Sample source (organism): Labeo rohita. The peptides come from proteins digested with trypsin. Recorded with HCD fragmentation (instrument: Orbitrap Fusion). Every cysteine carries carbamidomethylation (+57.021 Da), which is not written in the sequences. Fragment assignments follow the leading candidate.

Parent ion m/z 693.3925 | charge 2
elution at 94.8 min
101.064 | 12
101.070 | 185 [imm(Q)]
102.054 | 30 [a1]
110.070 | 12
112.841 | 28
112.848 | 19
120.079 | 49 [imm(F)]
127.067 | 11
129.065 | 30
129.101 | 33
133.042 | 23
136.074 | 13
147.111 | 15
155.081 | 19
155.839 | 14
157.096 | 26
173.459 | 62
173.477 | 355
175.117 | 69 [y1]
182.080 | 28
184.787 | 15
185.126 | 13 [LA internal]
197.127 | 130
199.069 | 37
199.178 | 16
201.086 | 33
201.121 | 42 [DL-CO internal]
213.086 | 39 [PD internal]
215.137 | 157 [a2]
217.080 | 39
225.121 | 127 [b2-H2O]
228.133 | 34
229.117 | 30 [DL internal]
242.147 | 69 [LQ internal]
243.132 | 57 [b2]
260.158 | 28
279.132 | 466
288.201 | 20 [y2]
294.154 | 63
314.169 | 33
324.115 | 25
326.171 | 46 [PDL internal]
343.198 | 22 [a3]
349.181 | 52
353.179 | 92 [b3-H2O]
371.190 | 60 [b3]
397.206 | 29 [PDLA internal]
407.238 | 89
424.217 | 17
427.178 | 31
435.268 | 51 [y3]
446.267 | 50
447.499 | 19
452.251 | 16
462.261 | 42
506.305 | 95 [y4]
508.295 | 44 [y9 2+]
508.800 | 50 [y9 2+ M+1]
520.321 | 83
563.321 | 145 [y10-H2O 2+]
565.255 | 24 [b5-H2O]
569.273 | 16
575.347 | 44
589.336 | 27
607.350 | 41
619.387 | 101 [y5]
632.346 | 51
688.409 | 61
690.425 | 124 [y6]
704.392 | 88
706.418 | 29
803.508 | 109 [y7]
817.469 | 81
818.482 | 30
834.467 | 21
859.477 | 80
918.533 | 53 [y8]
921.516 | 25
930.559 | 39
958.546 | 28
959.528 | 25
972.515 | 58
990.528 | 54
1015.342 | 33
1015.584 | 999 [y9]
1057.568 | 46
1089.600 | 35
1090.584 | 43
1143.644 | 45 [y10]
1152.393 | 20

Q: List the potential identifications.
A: ELQPDLALAFLR
Conf.: firm
Likely also present: EAIAGAGTDEACLIEILSSR [z=3] - 201.086 (b2), 314.169 (b3), 349.181 (y3), 462.261 (y4), 575.347 (y5), 704.392 (y6), 817.469 (y7), 930.559 (y8), 1090.584 (y9)